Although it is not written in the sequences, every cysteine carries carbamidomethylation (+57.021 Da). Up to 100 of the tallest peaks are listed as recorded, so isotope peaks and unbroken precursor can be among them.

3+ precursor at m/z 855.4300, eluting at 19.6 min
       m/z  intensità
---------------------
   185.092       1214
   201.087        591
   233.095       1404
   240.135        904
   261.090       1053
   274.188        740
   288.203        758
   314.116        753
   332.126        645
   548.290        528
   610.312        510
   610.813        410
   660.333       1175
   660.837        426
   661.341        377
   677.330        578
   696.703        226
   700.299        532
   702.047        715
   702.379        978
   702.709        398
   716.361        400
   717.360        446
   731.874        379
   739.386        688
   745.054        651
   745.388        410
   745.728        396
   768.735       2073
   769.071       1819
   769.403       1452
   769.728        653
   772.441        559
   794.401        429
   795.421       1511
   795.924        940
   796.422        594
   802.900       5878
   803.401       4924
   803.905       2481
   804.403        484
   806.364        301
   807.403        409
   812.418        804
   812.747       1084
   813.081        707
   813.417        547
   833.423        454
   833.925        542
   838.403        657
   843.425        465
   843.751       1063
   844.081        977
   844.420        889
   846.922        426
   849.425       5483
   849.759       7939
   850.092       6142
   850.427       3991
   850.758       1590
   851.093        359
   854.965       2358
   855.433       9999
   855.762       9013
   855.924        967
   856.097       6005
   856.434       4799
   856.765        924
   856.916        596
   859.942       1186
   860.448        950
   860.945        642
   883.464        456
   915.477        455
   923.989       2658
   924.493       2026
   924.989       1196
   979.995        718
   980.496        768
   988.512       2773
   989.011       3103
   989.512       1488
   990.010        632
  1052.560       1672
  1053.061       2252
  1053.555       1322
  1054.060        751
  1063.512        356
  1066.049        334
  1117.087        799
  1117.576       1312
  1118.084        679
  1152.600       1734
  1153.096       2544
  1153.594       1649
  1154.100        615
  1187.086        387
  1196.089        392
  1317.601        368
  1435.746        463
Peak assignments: 201.09 [AE internal], 233.10 [a(2)], 261.09 [b(2)], 314.12 [b(3)-H2O], 332.13 [b(3)], 548.29 [y(4)], 610.31 [y(9)(2+)], 610.81 [y(9)(2+) M+1], 677.33 [y(5)], 700.30 [b(6)-H2O], 745.05 [y(17)(3+)], 745.39 [y(17)(3+) M+1], 745.73 [y(17)(3+) M+2], 768.74 [y(18)(3+)], 769.07 [y(18)(3+) M+1], 769.40 [y(18)(3+) M+2], 795.42 [y(12)(2+)], 795.92 [y(12)(2+) M+1], 796.42 [y(12)(2+) M+2], 806.36 [y(6)], 807.40 [b(13)-NH3(2+)], 812.42 [y(19)(3+)], 812.75 [y(19)(3+) M+1], 813.08 [y(19)(3+) M+2], 813.42 [y(19)(3+) M+3], 849.43 [prec-H2O(3+)], 849.76 [prec-H2O(3+) M+1], 850.09 [prec-H2O(3+) M+2], 850.43 [prec-H2O(3+) M+3], 855.43 [prec(3+)], 855.76 [prec(3+) M+1], 856.10 [prec(3+) M+2], 856.43 [prec(3+) M+3], 859.94 [y(13)(2+)], 860.45 [y(13)(2+) M+1], 860.95 [y(13)(2+) M+2], 915.48 [y(14)-NH3(2+)], 923.99 [y(14)(2+)], 924.49 [y(14)(2+) M+1], 924.99 [y(14)(2+) M+2], 980.00 [y(15)-NH3(2+)], 980.50 [y(15)-NH3(2+) M+1], 988.51 [y(15)(2+)], 989.01 [y(15)(2+) M+1], 989.51 [y(15)(2+) M+2], 990.01 [y(15)(2+) M+3], 1052.56 [y(16)(2+)], 1053.06 [y(16)(2+) M+1], 1053.56 [y(16)(2+) M+2], 1054.06 [y(16)(2+) M+3], 1063.51 [y(8)], 1117.09 [y(17)(2+)], 1152.60 [y(18)(2+)], 1153.10 [y(18)(2+) M+1], 1153.59 [y(18)(2+) M+2], 1154.10 [y(18)(2+) M+3]
Candidate: EMAEKEKEKIEREKEELMER
Assignment confidence: very high
Close rivals: nothing close
Elemental formula: C106H182N30O39S2 | Mass error: +2.3 ppm | Share of listed intensity explained: 72% | Protein match: Moesin (MSN, P26038) | Species: Homo sapiens | Measured neutral mass: 2563.268 Da

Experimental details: Biological source: Homo sapiens. Recorded for this sample: material: lung tissue; clinical group: lung squamous cell carcinoma tumor; method: label-free LC-MS/MS, Q Exactive, basic reversed-phase fractionation; fraction: bRPLC fraction 01. Digested with trypsin. Fragmentation used: HCD.